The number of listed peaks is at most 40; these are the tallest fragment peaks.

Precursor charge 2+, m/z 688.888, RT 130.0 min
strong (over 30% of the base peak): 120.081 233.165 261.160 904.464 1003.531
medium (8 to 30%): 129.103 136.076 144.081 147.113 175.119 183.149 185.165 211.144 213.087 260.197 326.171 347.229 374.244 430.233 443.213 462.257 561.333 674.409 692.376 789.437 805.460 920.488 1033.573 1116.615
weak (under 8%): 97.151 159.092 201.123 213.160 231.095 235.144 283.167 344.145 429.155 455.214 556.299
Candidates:
  LFLVDDLVDSLK [0.99]
Modified residues: none; Formula: C64H105N13O20; Cleavages seen: 9 of 11; From protein: Reticulon-4 (Rtn4, Q99P72); Protein positions: 1079-1090; Observed mass: 1375.761 Da
Matched peaks: 147.11 y1; 260.20 y2; 347.23 y3; 462.26 y4; 674.41 y6; 789.44 y7; 904.46 y8; 1003.53 y9; 1116.62 y10; 261.16 b2; 374.24 b3; 129.10 y1-H2O; 233.17 a2; 185.17 internal LV-CO; 201.12 internal SL; 213.16 internal LV; 344.15 internal DDL; 443.21 internal LVDD; 120.08 immonium F

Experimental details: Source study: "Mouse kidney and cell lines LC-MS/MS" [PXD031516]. Source species: Mus musculus. The sample: genotype: wild type. The protease here was trypsin. Fragmentation mode: HCD.